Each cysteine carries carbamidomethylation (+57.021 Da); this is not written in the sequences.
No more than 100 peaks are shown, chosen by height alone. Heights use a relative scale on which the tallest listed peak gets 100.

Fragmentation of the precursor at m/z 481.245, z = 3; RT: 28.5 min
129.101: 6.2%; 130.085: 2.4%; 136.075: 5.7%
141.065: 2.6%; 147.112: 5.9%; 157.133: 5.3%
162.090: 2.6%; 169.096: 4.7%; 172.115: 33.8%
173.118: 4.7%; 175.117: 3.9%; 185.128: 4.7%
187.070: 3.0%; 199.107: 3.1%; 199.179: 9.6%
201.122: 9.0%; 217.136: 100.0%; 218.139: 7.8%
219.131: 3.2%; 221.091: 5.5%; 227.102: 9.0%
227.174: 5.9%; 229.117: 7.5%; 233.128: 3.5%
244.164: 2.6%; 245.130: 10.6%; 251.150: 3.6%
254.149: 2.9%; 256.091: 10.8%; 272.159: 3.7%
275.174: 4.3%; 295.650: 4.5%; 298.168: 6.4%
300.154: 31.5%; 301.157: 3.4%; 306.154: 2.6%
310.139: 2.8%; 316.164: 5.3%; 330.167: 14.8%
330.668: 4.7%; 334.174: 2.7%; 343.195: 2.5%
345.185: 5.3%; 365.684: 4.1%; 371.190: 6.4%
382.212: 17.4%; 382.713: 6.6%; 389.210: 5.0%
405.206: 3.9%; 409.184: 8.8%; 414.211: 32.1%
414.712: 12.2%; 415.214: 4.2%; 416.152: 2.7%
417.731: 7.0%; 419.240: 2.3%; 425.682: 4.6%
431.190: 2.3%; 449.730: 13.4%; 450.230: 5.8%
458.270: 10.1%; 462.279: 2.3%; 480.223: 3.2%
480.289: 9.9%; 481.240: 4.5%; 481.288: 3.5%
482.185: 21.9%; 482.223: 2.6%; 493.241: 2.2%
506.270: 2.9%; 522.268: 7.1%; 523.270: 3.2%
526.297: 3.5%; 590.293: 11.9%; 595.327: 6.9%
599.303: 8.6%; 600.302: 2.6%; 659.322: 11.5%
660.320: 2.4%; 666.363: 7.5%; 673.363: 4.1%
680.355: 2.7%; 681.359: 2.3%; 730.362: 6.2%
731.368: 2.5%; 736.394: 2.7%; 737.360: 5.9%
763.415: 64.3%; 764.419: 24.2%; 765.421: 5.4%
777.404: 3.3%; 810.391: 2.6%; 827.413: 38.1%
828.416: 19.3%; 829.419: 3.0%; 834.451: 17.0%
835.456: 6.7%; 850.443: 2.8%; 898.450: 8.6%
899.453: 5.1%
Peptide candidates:
* MIADIAPAHISM[Oxidation]R (almost certain)
Modified residues: oxidation on M12
Molecular formula: C61H104N18O18S2
Monoisotopic mass: 1440.7217 Da
Matched intensity: 73%
Bond coverage: 10 of 12
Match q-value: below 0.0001
Protein match: 3-oxoacyl-[acyl-carrier-protein] synthase 2 (Fjoh_1138, A5FKU8)
Taxon: Flavobacterium johnsoniae
Order not shown by the fragments: M1-I2, S11-M12
Explained peaks:
| m/z | ion |
|---|---|
| 157.133 | int(IA-28) |
| 169.096 | int(AP) |
| 175.117 | y1 |
| 185.128 | int(IA) |
| 187.070 | int(AD) |
| 201.122 | int(IS) |
| 217.136 | a2 |
| 218.139 | a2 13C |
| 229.117 | int(DI) |
| 245.130 | b2 |
| 251.150 | int(HI) |
| 298.168 | y5-64^2 |
| 300.154 | int(IAD) |
| 301.157 | int(IAD) 13C |
| 306.154 | int(PAH) |
| 316.164 | b3 |
| 330.167 | y5^2 |
| 330.668 | y5^2 13C |
| 345.185 | y3-64 |
| 365.684 | y6^2 |
| 371.190 | int(ADIA) |
| 382.212 | y7-64^2 |
| 382.713 | y7-64^2 13C |
| 405.206 | y7-18^2 |
| 409.184 | y3 |
| 414.211 | y7^2 |
| 414.712 | y7^2 13C |
| 415.214 | y7^2 13C2 |
| 417.731 | y8-64^2 |
| 419.240 | int(PAHI) |
| 431.190 | b4 |
| 449.730 | y8^2 |
| 450.230 | y8^2 13C |
| 458.270 | y4-64 |
| 506.270 | y9^2 |
| 522.268 | y4 |
| 523.270 | y4 13C |
| 590.293 | y11-18^2 |
| 595.327 | y5-64 |
| 599.303 | y11^2 |
| 659.322 | y5 |
| 660.320 | y5 13C |
| 666.363 | y6-64 |
| 730.362 | y6 |
| 731.368 | y6 13C |
| 763.415 | y7-64 |
| 764.419 | y7-64 13C |
| 765.421 | y7-64 13C2 |
| 810.391 | y7-17 |
| 827.413 | y7 |
| 828.416 | y7 13C |
| 829.419 | y7 13C2 |
| 834.451 | y8-64 |
| 835.456 | y8-64 13C |
| 898.450 | y8 |
| 899.453 | y8 13C |

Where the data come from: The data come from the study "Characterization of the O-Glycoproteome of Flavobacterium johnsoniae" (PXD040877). The analysed material came from Flavobacterium johnsoniae UW101. Experimental condition: strain: UW101; material: soluble fraction; extract: SDS-PAGE gel bands, trypsin digest. Digestion was done with trypsin. The spectra were recorded on Orbitrap Fusion Lumos.